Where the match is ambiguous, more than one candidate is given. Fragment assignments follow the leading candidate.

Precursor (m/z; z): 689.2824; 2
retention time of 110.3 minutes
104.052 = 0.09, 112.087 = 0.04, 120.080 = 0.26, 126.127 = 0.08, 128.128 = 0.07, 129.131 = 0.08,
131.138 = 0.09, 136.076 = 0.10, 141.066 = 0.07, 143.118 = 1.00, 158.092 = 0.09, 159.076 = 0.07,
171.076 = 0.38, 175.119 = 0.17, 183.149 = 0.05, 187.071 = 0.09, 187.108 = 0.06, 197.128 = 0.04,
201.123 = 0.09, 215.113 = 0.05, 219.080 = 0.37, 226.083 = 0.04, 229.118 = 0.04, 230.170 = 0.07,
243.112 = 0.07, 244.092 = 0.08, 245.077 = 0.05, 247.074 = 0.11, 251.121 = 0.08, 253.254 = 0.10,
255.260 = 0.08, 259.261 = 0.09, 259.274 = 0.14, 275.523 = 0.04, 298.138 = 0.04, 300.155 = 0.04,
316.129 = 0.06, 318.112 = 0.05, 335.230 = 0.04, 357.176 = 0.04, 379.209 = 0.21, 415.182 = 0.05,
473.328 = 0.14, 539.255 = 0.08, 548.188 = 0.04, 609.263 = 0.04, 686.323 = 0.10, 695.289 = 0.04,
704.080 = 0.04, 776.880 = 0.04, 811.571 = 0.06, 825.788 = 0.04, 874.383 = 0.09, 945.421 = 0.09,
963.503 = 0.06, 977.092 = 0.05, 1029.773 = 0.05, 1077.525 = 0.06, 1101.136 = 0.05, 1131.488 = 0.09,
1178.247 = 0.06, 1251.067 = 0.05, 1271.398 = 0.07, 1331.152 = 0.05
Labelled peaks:
175.12  y1
539.26  y4
686.32  y5
874.38  y7
945.42  y8
1131.49  y10
247.07  b2
318.11  b3
158.09  y1-NH3
219.08  a2
244.09  DAG internal
104.05  Imm-M
112.09  Imm-R-NH3
120.08  Imm-F
136.08  Imm-Y
Peptide call: DMADAGMFYSNR - 0.99
PTMs: none | Error: +1.0 ppm | Share of listed intensity explained: 29% | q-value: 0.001 | Species: Mytilus galloprovincialis | Stretches of unproven order: D1-M2, G6-M7, Y9-N11

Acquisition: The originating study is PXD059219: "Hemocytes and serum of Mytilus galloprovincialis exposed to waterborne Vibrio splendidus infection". Organism of origin: Mytilus galloprovincialis. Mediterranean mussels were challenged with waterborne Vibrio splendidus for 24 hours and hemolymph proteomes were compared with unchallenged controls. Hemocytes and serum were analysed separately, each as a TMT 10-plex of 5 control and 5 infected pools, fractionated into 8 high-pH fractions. Hemolymph pools centrifuged into hemocytes and serum; urea/thiourea/CHAPS lysis, acetone precipitation, TCEP/IAA, trypsin digestion; TMT-10plex labelling (5 control, 5 infected), high-pH reversed-phase fractionation into 8 fractions; nanoLC-MS/MS on LTQ-Orbitrap Elite. Digestion of the proteins employed trypsin. The mass spectrometer used for acquisition was LTQ Orbitrap Elite.